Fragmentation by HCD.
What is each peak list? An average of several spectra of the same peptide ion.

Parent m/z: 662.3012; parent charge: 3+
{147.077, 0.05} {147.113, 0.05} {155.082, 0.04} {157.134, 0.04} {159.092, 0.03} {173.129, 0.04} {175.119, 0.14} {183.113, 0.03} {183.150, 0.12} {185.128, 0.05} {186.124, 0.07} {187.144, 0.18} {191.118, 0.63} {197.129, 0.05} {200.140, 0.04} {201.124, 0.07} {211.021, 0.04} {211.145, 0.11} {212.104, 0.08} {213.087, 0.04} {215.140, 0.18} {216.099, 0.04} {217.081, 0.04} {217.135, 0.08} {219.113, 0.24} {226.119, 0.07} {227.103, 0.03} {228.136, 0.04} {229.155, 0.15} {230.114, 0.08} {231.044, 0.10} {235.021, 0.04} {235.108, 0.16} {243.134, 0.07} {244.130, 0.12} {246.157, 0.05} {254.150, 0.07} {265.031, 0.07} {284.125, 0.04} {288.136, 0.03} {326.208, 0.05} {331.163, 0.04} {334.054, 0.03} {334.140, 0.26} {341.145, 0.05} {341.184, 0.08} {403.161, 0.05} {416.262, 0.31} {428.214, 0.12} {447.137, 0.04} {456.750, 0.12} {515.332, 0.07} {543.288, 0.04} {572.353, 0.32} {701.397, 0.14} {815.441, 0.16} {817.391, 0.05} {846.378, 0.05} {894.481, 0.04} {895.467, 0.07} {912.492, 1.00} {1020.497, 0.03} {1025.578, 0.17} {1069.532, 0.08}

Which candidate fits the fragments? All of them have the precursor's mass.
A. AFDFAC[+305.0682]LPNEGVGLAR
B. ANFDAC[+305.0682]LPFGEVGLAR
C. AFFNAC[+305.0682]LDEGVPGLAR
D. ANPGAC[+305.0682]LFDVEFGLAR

The answer is A, AFDFAC[+305.0682]LPNEGVGLAR. Matches (b and y ions) = 12 for A, 5 for B, 4 for C and 3 for D.

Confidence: 0.99
Labelled peaks:
mz,ion
157.134,int. LA-CO
175.119,y1+
183.150,int. LP-CO
185.128,int. LA
191.118,a2+
211.145,int. LP
212.104,int. PN
219.113,b2+
246.157,y2+
334.140,b3+
341.145,int. PNE
416.262,y4+
456.750,y9++
515.332,y5+
572.353,y6+
701.397,y7+
815.441,y8+
894.481,y9-H2O+
895.467,y9-NH3+
912.492,y9+
1025.578,y10+